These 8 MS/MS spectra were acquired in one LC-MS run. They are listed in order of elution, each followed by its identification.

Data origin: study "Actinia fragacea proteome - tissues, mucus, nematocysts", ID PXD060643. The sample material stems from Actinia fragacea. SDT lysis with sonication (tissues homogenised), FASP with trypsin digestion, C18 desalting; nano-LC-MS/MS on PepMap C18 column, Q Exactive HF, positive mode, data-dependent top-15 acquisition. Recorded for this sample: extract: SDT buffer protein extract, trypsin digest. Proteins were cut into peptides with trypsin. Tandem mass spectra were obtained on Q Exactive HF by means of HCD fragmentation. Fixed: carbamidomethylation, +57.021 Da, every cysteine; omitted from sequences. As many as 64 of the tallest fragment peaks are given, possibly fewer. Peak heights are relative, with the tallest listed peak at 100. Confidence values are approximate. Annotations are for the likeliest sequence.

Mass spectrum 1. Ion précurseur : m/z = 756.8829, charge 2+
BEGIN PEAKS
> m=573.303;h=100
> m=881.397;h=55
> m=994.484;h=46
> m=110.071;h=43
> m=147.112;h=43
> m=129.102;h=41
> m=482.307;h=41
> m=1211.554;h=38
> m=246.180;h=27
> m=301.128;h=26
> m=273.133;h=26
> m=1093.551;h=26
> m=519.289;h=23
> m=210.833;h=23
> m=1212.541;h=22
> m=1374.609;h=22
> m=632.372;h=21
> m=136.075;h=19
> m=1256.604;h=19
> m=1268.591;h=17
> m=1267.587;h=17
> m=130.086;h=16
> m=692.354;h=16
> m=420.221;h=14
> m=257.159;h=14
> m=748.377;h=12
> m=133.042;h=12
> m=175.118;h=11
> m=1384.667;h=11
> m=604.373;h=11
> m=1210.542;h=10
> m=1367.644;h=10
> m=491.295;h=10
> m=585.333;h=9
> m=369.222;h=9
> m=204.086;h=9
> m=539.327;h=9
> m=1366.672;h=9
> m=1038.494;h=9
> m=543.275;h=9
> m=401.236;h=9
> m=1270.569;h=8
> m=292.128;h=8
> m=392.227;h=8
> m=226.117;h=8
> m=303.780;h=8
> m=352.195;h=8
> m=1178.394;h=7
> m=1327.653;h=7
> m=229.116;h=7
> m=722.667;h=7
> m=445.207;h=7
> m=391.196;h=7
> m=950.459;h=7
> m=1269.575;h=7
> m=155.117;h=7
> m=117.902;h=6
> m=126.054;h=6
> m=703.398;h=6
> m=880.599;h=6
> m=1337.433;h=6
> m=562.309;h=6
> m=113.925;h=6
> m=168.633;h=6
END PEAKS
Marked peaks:
881.397: y8
994.484: y9
147.112: y1
129.102: y1-H2O
246.180: y2
1093.551: y10
519.289: b5
632.372: b6
136.075: imm Y
1256.604: y11
1268.591: b12 13C
1267.587: b12
130.086: y1-NH3
420.221: b4
257.159: b3
748.377: precursor-NH3^2
133.042: imm C(cam)
1384.667: y13
604.373: a6
1367.644: y13-NH3
491.295: a5
1366.672: b13
292.128: int. GAY
392.227: a4
1327.653: y12
391.196: int. GAYV
950.459: b9
Possible peptides:
  KGAYVIGTCSTEVK (prob. 90%)

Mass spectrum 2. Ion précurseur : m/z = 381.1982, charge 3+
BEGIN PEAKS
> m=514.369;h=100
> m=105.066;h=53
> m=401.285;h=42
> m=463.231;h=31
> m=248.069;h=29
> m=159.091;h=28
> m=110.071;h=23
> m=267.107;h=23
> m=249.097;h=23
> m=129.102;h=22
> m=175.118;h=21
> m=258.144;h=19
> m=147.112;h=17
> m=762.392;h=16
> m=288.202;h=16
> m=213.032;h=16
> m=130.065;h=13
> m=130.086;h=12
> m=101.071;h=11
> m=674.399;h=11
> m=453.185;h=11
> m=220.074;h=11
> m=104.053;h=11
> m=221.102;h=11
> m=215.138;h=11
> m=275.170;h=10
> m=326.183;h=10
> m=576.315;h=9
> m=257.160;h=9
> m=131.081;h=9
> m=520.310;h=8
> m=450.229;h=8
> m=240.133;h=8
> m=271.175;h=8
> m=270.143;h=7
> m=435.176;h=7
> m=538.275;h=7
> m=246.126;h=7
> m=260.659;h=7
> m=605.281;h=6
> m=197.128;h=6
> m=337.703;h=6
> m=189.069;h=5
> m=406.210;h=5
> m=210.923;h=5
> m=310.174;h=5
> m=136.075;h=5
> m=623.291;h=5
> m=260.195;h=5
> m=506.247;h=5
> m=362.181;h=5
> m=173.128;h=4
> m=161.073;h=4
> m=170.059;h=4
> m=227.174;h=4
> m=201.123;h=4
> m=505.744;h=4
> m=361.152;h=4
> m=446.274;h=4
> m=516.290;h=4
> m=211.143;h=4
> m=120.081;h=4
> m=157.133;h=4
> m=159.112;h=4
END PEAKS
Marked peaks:
463.231: y4
159.091: imm W
110.071: imm H
129.102: y1-H2O
258.144: y2-NH3
147.112: y1
762.392: y6
130.086: y1-NH3
101.071: imm Q
453.185: int. EHW
104.053: imm M
215.138: a2
275.170: y2
576.315: y5
257.160: y2-H2O
450.229: y7^2
435.176: int. EHW-H2O
406.210: y3
506.247: y8-H2O^2 13C
362.181: b3-H2O
505.744: y8-H2O^2
Possible peptides:
  LEHWLGMQK (prob. 99%)

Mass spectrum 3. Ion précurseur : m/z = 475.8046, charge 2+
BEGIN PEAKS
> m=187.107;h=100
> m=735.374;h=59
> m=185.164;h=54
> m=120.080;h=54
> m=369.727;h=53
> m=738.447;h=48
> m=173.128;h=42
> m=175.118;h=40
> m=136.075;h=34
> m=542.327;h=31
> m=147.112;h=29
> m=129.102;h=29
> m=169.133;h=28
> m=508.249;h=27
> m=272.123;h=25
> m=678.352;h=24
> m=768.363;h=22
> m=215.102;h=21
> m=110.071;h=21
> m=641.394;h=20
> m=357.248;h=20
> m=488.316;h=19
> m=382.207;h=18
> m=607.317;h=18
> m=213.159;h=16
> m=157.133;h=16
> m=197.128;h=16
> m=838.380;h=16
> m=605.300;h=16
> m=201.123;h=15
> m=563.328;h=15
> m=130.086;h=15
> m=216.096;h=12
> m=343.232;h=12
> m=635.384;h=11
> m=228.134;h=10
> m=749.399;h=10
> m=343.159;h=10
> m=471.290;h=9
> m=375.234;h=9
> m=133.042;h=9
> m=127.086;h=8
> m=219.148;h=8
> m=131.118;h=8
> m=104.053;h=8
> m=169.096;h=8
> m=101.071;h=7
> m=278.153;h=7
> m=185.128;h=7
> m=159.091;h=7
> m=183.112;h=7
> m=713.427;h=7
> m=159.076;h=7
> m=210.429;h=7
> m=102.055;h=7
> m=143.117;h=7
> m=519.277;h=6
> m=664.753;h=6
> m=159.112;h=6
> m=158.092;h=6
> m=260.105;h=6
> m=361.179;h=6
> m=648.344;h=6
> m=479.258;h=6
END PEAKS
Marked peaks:
185.164: a2
369.727: y7^2
738.447: y7
542.327: y5
147.112: y1
129.102: y1-H2O
641.394: y6
357.248: y3
382.207: int. PVAN
213.159: b2
130.086: y1-NH3
471.290: y4
479.258: int. PVANP
Possible peptides:
  VIPVANPLK (prob. 99%)

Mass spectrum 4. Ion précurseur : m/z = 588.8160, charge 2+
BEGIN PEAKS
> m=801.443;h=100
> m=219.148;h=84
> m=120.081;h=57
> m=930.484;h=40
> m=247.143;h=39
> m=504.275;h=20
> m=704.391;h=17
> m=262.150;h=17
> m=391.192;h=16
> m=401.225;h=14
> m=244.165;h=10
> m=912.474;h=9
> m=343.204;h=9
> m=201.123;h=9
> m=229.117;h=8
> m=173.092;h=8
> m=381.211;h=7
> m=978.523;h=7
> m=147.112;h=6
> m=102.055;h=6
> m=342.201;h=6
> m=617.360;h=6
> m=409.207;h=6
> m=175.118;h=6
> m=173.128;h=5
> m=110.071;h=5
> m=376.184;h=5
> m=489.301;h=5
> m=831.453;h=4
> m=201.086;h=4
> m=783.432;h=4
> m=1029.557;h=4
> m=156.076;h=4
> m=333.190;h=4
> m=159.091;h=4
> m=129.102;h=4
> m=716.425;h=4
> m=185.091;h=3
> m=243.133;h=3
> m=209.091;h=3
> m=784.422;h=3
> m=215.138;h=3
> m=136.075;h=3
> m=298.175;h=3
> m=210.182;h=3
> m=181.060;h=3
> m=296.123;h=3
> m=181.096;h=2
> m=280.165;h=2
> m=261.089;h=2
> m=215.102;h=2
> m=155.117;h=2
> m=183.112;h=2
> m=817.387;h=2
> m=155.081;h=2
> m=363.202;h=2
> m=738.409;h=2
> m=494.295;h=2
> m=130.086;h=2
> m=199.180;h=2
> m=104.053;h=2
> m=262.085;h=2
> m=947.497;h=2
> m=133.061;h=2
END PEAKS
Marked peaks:
801.443: y7
219.148: a2
120.081: imm F
930.484: y8
247.143: b2
504.275: y4
704.391: y6
262.150: y2
391.192: y3
401.225: y7^2
912.474: y8-H2O
201.123: int. SL
229.117: int. VE
102.055: imm E
617.360: y5
175.118: y1
173.128: int. SL-CO
376.184: b3
783.432: y7-H2O
1029.557: y9
185.091: int. PS
243.133: int. IE
784.422: y7-NH3
215.138: int. IE-CO
298.175: int. PSL
280.165: int. PSL-H2O
183.112: int. SL-H2O
Possible peptides:
  FVEPSLIESR (prob. 99%)

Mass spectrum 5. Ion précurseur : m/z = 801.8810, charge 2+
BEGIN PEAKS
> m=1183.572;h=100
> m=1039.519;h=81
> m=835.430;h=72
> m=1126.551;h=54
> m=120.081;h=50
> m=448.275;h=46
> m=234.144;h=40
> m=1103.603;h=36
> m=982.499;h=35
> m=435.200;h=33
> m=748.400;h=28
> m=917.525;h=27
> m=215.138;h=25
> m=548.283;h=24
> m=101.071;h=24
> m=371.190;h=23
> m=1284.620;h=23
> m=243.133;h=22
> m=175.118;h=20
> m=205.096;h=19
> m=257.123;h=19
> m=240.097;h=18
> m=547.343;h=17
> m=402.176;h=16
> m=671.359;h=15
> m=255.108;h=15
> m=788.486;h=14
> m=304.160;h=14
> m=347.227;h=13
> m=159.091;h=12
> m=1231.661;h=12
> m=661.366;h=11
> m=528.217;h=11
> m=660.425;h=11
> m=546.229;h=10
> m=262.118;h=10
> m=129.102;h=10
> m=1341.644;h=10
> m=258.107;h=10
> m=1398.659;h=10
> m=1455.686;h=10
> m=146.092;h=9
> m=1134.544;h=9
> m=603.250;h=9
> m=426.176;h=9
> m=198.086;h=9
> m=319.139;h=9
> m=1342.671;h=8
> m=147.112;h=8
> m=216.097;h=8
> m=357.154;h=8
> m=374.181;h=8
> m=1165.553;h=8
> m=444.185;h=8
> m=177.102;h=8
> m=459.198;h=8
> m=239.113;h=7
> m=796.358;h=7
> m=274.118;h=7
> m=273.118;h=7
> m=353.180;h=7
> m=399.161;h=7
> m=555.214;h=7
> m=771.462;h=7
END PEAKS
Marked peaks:
1183.572: y11
1039.519: y9
835.430: y7
1126.551: y10
120.081: imm F
982.499: y8
435.200: y3
748.400: y6
548.283: y4
1284.620: y12
175.118: y1
205.096: b2
402.176: b5-H2O
304.160: y2
661.366: y5
546.229: b7-H2O
262.118: b3
1341.644: y13
1398.659: y14
1455.686: y15
603.250: b8-H2O
198.086: int. GGT-H2O
319.139: b4
216.097: int. GGT
1165.553: y11-H2O
177.102: a2
459.198: b6-H2O
273.118: int. GGGT
Possible peptides:
  FGGGTGSGFSSLLMER (prob. 99%)

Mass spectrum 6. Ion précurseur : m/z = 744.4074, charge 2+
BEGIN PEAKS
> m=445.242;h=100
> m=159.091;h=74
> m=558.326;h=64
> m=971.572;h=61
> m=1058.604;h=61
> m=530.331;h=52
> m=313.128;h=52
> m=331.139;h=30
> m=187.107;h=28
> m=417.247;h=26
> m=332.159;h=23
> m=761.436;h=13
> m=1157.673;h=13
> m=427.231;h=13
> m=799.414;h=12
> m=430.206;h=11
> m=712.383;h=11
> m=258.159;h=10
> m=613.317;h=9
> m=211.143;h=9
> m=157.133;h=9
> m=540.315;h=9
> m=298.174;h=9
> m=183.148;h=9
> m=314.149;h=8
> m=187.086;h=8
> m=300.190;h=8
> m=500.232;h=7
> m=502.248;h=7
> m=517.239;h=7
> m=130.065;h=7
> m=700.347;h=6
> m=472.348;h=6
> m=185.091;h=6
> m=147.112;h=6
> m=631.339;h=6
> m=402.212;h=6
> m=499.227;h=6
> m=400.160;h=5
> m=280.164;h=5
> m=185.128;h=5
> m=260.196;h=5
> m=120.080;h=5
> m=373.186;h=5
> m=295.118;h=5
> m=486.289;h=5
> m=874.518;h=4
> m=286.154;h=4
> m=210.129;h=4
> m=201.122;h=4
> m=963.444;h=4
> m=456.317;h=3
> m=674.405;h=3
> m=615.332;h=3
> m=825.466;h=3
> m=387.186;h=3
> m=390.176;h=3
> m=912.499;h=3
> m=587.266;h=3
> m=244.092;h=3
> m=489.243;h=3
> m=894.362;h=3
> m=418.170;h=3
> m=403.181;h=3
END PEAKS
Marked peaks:
159.091: imm W
971.572: y9
1058.604: y10
313.128: b3-H2O
331.139: b3
761.436: y7
1157.673: y11
430.206: b4
613.317: int. PISSDL
298.174: int. SPI
500.232: int. PISSD
517.239: b5
472.348: y4
147.112: y1
402.212: a4
499.227: b5-H2O
280.164: int. SPI-H2O
260.196: y2
373.186: int. SWV
486.289: y9^2
874.518: y8
674.405: y6
489.243: a5
403.181: int. ISSD
Possible peptides:
  GSWVSPISSDLVIK (prob. 99%)

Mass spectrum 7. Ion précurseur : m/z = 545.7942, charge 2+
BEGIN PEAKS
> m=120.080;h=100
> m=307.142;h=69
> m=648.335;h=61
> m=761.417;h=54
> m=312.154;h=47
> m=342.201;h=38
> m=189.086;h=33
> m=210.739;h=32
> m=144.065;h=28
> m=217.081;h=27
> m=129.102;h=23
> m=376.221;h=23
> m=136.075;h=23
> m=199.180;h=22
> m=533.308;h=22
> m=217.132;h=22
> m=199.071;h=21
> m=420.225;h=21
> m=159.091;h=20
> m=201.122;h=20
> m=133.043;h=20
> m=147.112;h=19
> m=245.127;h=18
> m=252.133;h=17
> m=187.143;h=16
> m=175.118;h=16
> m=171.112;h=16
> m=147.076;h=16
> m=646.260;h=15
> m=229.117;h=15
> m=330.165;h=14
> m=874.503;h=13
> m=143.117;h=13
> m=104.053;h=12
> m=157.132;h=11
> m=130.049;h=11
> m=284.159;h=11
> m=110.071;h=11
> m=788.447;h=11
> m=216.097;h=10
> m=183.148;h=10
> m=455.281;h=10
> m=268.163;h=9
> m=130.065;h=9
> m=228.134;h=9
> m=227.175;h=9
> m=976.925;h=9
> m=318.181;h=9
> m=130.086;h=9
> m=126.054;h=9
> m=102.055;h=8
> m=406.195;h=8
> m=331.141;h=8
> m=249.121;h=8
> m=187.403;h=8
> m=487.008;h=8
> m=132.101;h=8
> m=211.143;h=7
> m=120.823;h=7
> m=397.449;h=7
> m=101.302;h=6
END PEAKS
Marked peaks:
307.142: y2
648.335: y5
761.417: y6
312.154: b3-H2O
342.201: int. LID
189.086: a2
217.081: b2
129.102: y1-H2O
533.308: y4
199.071: b2-H2O
420.225: y3
133.043: imm C(cam)
147.112: y1
330.165: b3
874.503: y7
455.281: int. LIDL
130.086: y1-NH3
Possible peptides:
  DTLIDLLCK (prob. 99%)

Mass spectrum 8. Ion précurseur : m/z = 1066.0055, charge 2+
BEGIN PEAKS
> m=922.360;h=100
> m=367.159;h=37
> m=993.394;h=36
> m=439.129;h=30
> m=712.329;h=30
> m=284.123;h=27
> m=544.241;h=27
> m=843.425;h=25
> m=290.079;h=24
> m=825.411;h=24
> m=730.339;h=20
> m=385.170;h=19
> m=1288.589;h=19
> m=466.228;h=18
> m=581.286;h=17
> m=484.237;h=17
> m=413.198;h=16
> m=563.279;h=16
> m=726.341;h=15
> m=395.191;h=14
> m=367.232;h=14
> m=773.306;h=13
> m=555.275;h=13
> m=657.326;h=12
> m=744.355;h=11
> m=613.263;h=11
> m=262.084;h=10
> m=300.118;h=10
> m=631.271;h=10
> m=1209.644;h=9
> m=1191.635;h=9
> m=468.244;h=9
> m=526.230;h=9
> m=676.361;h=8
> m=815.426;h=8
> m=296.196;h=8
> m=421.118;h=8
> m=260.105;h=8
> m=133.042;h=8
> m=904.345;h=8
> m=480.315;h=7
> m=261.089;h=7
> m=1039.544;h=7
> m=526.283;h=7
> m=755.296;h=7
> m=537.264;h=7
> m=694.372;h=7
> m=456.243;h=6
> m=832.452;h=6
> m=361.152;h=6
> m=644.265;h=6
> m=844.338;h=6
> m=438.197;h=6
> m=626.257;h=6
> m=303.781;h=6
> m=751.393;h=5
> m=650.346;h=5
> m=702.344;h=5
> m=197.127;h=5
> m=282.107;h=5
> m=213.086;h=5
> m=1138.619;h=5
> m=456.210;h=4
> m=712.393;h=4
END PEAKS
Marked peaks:
922.360: y8
993.394: y9
439.129: y3
284.123: int. PGE
544.241: int. PDSLM
843.425: b8
290.079: int. CE
825.411: b8-H2O
385.170: int. PGET
1288.589: y12
484.237: int. PGETV
413.198: b4
726.341: b7-H2O
395.191: b4-H2O
367.232: int. PVVA
657.326: b6
744.355: b7
262.084: int. CE-CO
300.118: int. PDS
631.271: int. PDSLMS
1209.644: b12
1191.635: b12-H2O
815.426: a8
296.196: int. VPV
421.118: y3-H2O
260.105: int. VC
133.042: imm C(cam)
904.345: y8-H2O
261.089: y2-H2O
1039.544: b10
526.283: b5
361.152: int. TVC
644.265: int. PGETVC
197.127: int. VP
282.107: int. PDS-H2O
213.086: int. PD
1138.619: b11
Possible peptides:
  IPDSLMSVPVVAPGETVCEM (prob. 90%)